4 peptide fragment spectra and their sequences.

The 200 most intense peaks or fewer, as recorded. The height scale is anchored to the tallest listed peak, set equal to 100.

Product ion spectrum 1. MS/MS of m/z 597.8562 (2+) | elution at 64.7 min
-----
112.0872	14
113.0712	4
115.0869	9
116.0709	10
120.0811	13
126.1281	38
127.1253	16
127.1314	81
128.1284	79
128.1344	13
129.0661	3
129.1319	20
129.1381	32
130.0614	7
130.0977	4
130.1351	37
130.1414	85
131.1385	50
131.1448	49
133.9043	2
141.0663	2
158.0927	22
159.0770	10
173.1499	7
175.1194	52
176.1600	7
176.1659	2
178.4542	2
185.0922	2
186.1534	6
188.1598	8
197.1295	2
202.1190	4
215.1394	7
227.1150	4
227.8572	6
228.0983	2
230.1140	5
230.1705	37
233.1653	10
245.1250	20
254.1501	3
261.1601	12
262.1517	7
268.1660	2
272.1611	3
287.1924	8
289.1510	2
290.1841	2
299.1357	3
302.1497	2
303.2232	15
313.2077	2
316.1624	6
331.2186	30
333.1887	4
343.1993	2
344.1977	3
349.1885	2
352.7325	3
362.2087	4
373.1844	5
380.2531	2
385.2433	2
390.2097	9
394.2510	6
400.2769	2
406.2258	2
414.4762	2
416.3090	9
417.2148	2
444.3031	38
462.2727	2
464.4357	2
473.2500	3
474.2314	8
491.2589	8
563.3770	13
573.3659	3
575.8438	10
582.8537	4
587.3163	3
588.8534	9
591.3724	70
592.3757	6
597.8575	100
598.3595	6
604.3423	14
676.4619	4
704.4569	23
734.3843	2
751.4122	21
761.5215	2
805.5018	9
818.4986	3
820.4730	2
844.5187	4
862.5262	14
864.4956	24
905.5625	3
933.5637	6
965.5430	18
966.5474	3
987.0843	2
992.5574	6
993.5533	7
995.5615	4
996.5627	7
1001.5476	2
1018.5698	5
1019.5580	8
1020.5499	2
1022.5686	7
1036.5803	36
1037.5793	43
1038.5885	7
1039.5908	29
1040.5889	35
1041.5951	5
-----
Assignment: [TMT6plex]-TLFITGASR
P(correct): 99%
PTMs: a TMT 6/10/11-plex tag on the N-terminus
Precursor mass error: +0.6 ppm
Precursor neutral mass: 1193.698 Da
Peak identities: 112.0872 = Imm-R-NH3, 120.0811 = Imm-F, 126.1281 = reporter ion, 127.1253 = reporter ion, 127.1314 = reporter ion, 128.1284 = reporter ion, 128.1344 = reporter ion, 129.0661 = int GA, 129.1319 = reporter ion, 129.1381 = reporter ion, 130.1351 = reporter ion, 130.1414 = reporter ion, 131.1385 = reporter ion, 131.1448 = reporter ion, 141.0663 = int TG-H2O, 158.0927 = y1-NH3, 159.0770 = int TG, 175.1194 = y1, 197.1295 = int IT-H2O, 215.1394 = int IT, 230.1140 = int TGA, 230.1705 = tag ion, 233.1653 = int LF-CO, 245.1250 = y2-NH3, 254.1501 = int ITG-H2O, 261.1601 = int LF, 262.1517 = y2, 272.1611 = int ITG, 303.2232 = a1, 316.1624 = y3-NH3, 331.2186 = b1, 333.1887 = y3, 343.1993 = int ITGA, 344.1977 = int FIT-H2O, 362.2087 = int FIT, 373.1844 = y4-NH3, 390.2097 = y4, 416.3090 = a2, 444.3031 = b2, 473.2500 = y5-H2O, 474.2314 = y5-NH3, 491.2589 = y5, 563.3770 = a3, 573.3659 = b3-H2O, 587.3163 = y6-NH3, 588.8534 = parent-H2O^2, 591.3724 = b3, 592.3757 = b3 iso1, 597.8575 = parent^2, 598.3595 = parent^2 iso1, 604.3423 = y6, 676.4619 = a4, 704.4569 = b4, 734.3843 = y7-NH3, 751.4122 = y7, 805.5018 = b5, 844.5187 = b6-H2O, 862.5262 = b6, 864.4956 = y8, 905.5625 = a7, 933.5637 = b7

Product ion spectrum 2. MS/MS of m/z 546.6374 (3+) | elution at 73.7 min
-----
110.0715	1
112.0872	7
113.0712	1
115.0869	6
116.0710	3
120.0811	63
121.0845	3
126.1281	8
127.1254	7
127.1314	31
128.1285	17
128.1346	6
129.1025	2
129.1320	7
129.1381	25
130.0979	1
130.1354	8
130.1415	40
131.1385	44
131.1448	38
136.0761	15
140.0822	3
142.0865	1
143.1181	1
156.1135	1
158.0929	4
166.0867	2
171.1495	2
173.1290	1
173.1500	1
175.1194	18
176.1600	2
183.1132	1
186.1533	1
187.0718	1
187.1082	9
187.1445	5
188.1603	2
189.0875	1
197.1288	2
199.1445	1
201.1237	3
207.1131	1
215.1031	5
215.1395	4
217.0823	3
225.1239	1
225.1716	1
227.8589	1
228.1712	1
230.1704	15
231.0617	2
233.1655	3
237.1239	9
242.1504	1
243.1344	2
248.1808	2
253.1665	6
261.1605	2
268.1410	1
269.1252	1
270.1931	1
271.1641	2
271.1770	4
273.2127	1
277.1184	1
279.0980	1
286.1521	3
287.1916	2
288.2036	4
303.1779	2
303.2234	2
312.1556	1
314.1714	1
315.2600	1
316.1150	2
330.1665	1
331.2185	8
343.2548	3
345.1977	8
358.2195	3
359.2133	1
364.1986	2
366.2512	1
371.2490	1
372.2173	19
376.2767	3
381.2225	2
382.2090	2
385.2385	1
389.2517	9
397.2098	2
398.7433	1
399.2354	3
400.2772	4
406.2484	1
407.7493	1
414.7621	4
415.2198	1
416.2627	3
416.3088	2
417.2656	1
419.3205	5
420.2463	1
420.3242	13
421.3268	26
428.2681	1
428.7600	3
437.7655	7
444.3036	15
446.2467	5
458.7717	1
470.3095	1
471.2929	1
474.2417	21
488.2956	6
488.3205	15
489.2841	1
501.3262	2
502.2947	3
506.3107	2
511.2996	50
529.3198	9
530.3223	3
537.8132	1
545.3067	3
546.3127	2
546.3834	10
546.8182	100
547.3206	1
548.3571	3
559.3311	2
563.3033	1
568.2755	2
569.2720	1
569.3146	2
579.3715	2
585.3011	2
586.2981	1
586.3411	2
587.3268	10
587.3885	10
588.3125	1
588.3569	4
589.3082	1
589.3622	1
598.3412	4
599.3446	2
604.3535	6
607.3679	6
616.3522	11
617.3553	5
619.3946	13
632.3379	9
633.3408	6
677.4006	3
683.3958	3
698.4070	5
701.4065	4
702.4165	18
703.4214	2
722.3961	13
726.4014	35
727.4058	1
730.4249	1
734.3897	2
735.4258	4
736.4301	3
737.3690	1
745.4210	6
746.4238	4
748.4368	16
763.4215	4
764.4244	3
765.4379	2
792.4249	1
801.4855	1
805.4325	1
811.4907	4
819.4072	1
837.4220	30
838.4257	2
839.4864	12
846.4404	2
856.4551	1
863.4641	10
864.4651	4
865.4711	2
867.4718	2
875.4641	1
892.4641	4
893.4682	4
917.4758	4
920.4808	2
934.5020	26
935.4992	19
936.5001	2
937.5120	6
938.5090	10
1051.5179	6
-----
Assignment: [TMT6plex]-TLYDDVDVVTIR
P(correct): 99%
PTMs: a TMT 6/10/11-plex tag on the N-terminus
Precursor mass error: +1.8 ppm
Precursor neutral mass: 1636.890 Da
Peak identities: 112.0872 = Imm-R-NH3, 126.1281 = reporter ion, 127.1254 = reporter ion, 127.1314 = reporter ion, 128.1285 = reporter ion, 128.1346 = reporter ion, 129.1320 = reporter ion, 129.1381 = reporter ion, 130.1354 = reporter ion, 130.1415 = reporter ion, 131.1385 = reporter ion, 131.1448 = reporter ion, 136.0761 = Imm-Y, 158.0929 = y1-NH3, 175.1194 = y1, 230.1704 = tag ion, 270.1931 = y2-H2O, 271.1770 = y2-NH3, 288.2036 = y2, 303.2234 = a1, 314.1714 = int VDV, 331.2185 = b1, 389.2517 = y3, 415.2198 = int DVVT, 416.3088 = a2, 444.3036 = b2, 470.3095 = y4-H2O, 471.2929 = y4-NH3, 488.3205 = y4, 579.3715 = a3, 587.3885 = y5, 607.3679 = b3, 702.4165 = y6, 703.4214 = y6 iso1, 722.3961 = b4, 801.4855 = y7, 819.4072 = b5-H2O, 837.4220 = b5, 838.4257 = b5 iso1, 1051.5179 = b7

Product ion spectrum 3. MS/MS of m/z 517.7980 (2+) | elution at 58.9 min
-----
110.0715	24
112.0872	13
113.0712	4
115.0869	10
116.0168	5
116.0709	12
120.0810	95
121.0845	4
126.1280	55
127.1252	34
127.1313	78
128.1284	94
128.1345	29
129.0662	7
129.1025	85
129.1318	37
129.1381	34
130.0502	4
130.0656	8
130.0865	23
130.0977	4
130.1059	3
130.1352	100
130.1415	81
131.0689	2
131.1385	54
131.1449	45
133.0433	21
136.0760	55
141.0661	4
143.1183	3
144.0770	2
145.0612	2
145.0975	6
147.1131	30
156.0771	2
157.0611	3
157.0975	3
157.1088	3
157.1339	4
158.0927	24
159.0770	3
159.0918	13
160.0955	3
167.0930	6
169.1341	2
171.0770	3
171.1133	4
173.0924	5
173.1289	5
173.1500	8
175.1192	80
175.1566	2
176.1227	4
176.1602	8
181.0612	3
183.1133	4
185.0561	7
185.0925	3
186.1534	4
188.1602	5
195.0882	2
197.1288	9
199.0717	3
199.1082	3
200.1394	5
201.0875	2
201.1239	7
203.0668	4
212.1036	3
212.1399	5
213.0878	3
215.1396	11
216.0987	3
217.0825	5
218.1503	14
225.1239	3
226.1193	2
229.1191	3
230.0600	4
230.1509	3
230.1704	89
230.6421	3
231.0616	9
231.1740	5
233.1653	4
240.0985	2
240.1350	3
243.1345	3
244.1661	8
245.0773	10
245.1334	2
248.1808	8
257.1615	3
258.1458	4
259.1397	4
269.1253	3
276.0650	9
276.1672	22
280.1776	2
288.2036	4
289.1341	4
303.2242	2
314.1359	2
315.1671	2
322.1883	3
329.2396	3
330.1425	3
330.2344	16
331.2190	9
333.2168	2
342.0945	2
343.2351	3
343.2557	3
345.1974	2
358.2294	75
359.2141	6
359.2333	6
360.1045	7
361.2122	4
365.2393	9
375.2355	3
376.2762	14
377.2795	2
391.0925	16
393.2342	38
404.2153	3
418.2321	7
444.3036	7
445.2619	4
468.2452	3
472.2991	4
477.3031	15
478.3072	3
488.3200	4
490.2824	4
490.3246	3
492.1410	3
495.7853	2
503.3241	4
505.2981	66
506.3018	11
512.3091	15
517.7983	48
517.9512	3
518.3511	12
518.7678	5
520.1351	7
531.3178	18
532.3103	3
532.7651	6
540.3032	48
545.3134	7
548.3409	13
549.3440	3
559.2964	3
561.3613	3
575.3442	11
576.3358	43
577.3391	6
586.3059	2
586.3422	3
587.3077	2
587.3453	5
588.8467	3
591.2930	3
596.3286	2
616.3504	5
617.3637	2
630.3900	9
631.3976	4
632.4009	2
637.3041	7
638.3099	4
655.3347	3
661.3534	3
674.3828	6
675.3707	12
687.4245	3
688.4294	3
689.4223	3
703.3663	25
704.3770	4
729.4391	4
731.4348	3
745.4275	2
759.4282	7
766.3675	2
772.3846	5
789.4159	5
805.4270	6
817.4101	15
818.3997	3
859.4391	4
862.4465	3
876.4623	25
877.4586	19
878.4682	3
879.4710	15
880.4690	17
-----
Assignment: [TMT6plex]-MGLVETR
P(correct): 90%
PTMs: a TMT 6/10/11-plex tag on the N-terminus
Precursor mass error: +2.1 ppm
Precursor neutral mass: 1033.581 Da
Peak identities: 112.0872 = Imm-R-NH3, 126.1280 = reporter ion, 127.1252 = reporter ion, 127.1313 = reporter ion, 128.1284 = reporter ion, 128.1345 = reporter ion, 129.1318 = reporter ion, 129.1381 = reporter ion, 130.1352 = reporter ion, 130.1415 = reporter ion, 131.1385 = reporter ion, 131.1449 = reporter ion, 157.1088 = y1-H2O, 158.0927 = y1-NH3, 175.1192 = y1, 176.1227 = y1 iso1, 230.1704 = tag ion, 231.1740 = tag ion iso1, 259.1397 = y2-NH3, 276.1672 = y2, 333.2168 = a1, 361.2122 = b1, 418.2321 = b2, 503.3241 = a3, 517.7983 = parent^2, 531.3178 = b3, 617.3637 = y5, 630.3900 = b4, 631.3976 = b4 iso1, 632.4009 = b4 iso2, 674.3828 = y6, 731.4348 = a5, 759.4282 = b5

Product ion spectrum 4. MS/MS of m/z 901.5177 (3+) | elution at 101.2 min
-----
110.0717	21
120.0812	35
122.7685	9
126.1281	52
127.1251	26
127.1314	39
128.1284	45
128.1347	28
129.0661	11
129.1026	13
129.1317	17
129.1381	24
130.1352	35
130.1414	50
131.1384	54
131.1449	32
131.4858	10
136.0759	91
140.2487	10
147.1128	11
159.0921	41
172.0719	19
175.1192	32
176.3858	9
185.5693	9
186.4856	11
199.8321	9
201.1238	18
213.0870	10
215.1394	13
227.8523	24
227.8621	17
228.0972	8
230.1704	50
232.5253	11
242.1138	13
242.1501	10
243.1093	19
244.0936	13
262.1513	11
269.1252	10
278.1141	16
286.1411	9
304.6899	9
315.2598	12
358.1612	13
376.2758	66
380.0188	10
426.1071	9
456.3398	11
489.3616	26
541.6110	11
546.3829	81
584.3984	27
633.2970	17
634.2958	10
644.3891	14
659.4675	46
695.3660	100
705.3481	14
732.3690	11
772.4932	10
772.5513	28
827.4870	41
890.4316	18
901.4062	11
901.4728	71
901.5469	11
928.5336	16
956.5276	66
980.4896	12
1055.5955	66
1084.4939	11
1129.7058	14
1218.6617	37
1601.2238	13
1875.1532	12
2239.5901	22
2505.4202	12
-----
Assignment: [TMT6plex]-LLQQDEVYNGALEDILLGLK[TMT6plex]
P(correct): 99%
PTMs: a TMT 6/10/11-plex tag on the N-terminus and a TMT 6/10/11-plex tag on K20
Precursor mass error: +0.2 ppm
Precursor neutral mass: 2701.531 Da
Peak identities: 126.1281 = reporter ion, 127.1251 = reporter ion, 127.1314 = reporter ion, 128.1284 = reporter ion, 128.1347 = reporter ion, 129.0661 = int GA, 129.1317 = reporter ion, 129.1381 = reporter ion, 130.1352 = reporter ion, 130.1414 = reporter ion, 131.1384 = reporter ion, 131.1449 = reporter ion, 136.0759 = Imm-Y, 172.0719 = int NG, 230.1704 = tag ion, 242.1501 = int LQ, 243.1093 = int NGA, 244.0936 = int QD, 278.1141 = int YN, 315.2598 = a1, 358.1612 = int LED, 376.2758 = y1, 456.3398 = b2, 489.3616 = y2, 546.3829 = y3, 584.3984 = b3, 659.4675 = y4, 772.5513 = y5, 827.4870 = b5, 928.5336 = a6, 956.5276 = b6, 1055.5955 = b7, 1129.7058 = y8, 1218.6617 = b8

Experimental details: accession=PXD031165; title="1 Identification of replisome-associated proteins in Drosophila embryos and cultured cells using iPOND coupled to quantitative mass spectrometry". Sample species: Drosophila melanogaster. The digest was prepared with trypsin. Fragmentation was done with HCD.